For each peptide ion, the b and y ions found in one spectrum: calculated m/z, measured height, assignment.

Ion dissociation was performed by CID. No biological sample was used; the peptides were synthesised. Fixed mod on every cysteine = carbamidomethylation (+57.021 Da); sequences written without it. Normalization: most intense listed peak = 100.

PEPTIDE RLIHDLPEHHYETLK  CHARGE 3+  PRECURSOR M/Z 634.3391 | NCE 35
181.126=1 = y3^2
260.197=10 = y2
270.192=3 = b2
318.185=15 = b5^2
327.179=3 = y5^2
361.245=10 = y3
374.727=18 = b6^2
383.277=7 = b3
423.253=3 = b7^2
464.238=16 = y7^2
490.287=9 = y4
520.335=22 = b4
528.759=13 = y8^2
556.304=10 = b9^2
577.285=100 = y9^2
624.833=88 = b10^2
635.362=1 = b5
653.350=15 = y5
691.341=5 = y11^2
706.365=6 = b11^2
748.446=37 = b6
759.870=3 = y12^2
770.886=14 = b12^2
790.409=26 = y6
821.410=7 = b13^2
845.499=2 = b7
872.954=2 = y14^2
877.952=18 = b14^2
927.468=15 = y7
974.542=23 = b8
1056.511=9 = y8
1111.601=6 = b9
1153.564=9 = y9
1266.648=1 = y10

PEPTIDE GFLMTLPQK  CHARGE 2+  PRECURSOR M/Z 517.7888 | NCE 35
147.113=1 = y1
205.097=20 = b2
243.158=1 = y4^2
275.171=3 = y2
318.181=41 = b3
359.202=1 = y6^2
372.224=100 = y3
415.744=44 = y7^2
449.222=27 = b4
485.308=48 = y4
489.278=17 = y8^2
550.269=25 = b5
586.356=71 = y5
663.353=71 = b6
717.396=73 = y6
760.406=3 = b7
830.480=36 = y7
888.465=14 = b8
977.549=1 = y8

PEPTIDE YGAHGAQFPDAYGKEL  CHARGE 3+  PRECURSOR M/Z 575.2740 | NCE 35
195.123=1 = y3^2
215.098=1 = b4^2
221.092=1 = b2
261.145=1 = y2
279.127=1 = b6^2
292.129=1 = b3
305.166=1 = y5^2
340.684=1 = y6^2
343.156=2 = b7^2
389.239=2 = y3
398.198=1 = y7^2
416.690=18 = b8^2
429.188=2 = b4
446.724=100 = y8^2
465.217=11 = b9^2
486.210=1 = b5
520.258=14 = y9^2
522.730=18 = b10^2
557.247=14 = b6
558.249=33 = b11^2
584.288=1 = y10^2
609.324=20 = y5
619.806=1 = y11^2
639.781=18 = b12^2
648.317=2 = y12^2
668.291=3 = b13^2
680.361=13 = y6
685.305=16 = b7
732.339=8 = b14^2
752.365=1 = y14^2
795.388=15 = y7
796.860=26 = b15^2
832.374=54 = b8
892.441=29 = y8
929.426=1 = b9
1039.510=1 = y9
1044.453=1 = b10
1115.490=1 = b11
1278.554=1 = b12
1335.575=1 = b13

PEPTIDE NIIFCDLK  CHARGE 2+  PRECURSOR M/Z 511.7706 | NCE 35
147.113=1 = y1
228.134=25 = b2
260.197=2 = y2
341.218=15 = b3
375.224=1 = y3
398.207=1 = y6^2
454.749=1 = y7^2
488.287=2 = b4
535.254=3 = y4
648.317=1 = b5
682.323=31 = y5
763.344=2 = b6
795.407=100 = y6
876.428=1 = b7
908.491=1 = y7

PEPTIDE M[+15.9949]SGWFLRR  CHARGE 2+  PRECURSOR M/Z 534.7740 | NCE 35
175.119=70 = y1
235.075=27 = b2
292.096=21 = b3
296.190=6 = y4^2
331.220=11 = y2
389.230=19 = y5^2
417.740=51 = y6^2
444.304=22 = y3
447.718=11 = b7^2
461.256=18 = y7^2
478.175=27 = b4
591.373=21 = y4
625.244=14 = b5
738.328=2 = b6
777.452=5 = y5
834.473=4 = y6
894.429=100 = b7
921.505=3 = y7

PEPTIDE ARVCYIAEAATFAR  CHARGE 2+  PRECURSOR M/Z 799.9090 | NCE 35
228.146=3 = b2
246.156=3 = y2
327.214=5 = b3
383.198=1 = y7^2
393.224=4 = y3
475.259=1 = y9^2
482.239=8 = b8^2
487.245=5 = b4
494.272=9 = y4
517.758=7 = b9^2
553.277=2 = b10^2
565.309=15 = y5
603.800=8 = b11^2
636.346=100 = y6
650.308=8 = b5
677.335=2 = b12^2
686.340=3 = y12^2
712.853=2 = b13^2
763.392=21 = b6
764.390=13 = y13^2
765.389=28 = y7
834.429=17 = b7
836.426=84 = y8
949.510=56 = y9
963.472=87 = b8
1034.509=24 = b9
1105.546=27 = b10
1112.573=45 = y10
1206.594=21 = b11
1272.604=33 = y11
1353.662=16 = b12
1371.673=44 = y12
1424.699=28 = b13